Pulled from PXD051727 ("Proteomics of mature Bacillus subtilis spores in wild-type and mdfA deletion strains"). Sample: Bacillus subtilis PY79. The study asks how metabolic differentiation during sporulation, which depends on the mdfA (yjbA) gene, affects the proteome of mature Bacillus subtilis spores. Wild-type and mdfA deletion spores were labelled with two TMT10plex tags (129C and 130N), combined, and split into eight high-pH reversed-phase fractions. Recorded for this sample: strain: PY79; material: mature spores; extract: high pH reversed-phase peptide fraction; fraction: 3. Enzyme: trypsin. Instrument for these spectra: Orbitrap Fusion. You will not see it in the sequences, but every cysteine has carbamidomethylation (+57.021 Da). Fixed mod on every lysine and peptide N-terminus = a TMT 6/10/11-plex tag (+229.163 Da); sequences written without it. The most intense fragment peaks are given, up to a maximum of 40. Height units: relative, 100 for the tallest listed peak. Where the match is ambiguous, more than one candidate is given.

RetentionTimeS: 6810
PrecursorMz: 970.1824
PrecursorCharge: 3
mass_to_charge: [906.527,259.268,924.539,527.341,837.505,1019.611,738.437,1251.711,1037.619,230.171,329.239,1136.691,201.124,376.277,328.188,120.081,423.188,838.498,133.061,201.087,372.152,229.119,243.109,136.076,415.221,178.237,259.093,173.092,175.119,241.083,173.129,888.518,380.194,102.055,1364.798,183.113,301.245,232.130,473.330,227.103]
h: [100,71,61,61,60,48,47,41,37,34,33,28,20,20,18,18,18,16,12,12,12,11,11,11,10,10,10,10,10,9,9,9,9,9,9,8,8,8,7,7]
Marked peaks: 906.527 b7-18; 924.539 b7; 527.341 b3; 837.505 b6; 1019.611 b8-18; 738.437 b5; 1251.711 b10; 1037.619 b8; 230.171 intact tag; 329.239 b1; 1136.691 b9; 201.124 int(SL); 328.188 int(LVD); 133.061 y1; 201.087 int(AE); 372.152 int(NQE); 229.119 int(DL); 243.109 int(NQ); 415.221 int(SLVD); 259.093 int(EE); 173.092 int(TA); 241.083 int(EE-18); 173.129 int(SL-28); 102.055 imm(E); 1364.798 b11; 183.113 int(SL-18); 301.245 a1; 232.130 y2
Rank 1: VPTPNVSLVDLVAELNQEVTAEEVN 90%
Chemical formula: C124[13C]4H211N30[15N]O45
Calculated mass: 2907.5280 Da
Precursor error: -0.9 ppm
Backbone bonds with an ion: 11 of 24
Source protein: Glyceraldehyde-3-phosphate dehydrogenase 1 (gapA, P09124)
Protein positions: 234-258
Species: Bacillus subtilis
Cleavage: one end was not made by the enzyme
Order taken from the database: P2-T3, P4-N5, V12-E23